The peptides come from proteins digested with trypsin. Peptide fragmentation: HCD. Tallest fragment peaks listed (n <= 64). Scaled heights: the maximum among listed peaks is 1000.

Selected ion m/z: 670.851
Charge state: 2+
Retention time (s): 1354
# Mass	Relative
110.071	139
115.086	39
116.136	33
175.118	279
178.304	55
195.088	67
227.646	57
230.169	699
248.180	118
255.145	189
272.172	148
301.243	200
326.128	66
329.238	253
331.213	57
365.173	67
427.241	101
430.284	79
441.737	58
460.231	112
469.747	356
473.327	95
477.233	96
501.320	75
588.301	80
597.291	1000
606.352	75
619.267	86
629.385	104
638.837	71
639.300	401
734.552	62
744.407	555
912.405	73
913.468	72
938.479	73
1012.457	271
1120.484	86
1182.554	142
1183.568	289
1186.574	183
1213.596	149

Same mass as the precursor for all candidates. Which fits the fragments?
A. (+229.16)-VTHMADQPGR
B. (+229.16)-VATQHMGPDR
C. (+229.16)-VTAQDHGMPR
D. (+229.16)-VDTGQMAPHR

Candidate C.

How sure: 0.99
Labelled peaks: 110.071 is Imm-H, 175.118 is y(1), 195.088 is int. HG, 230.169 is tag ion, 255.145 is y(2)-NH3, 272.172 is y(2), 301.243 is a(1), 326.128 is int. HGM, 329.238 is b(1), 430.284 is b(2), 460.231 is y(4), 469.747 is b(7) 2+, 473.327 is a(3), 501.320 is b(3), 597.291 is y(5), 629.385 is b(4), 744.407 is b(5), 938.479 is b(7), 1012.457 is y(9)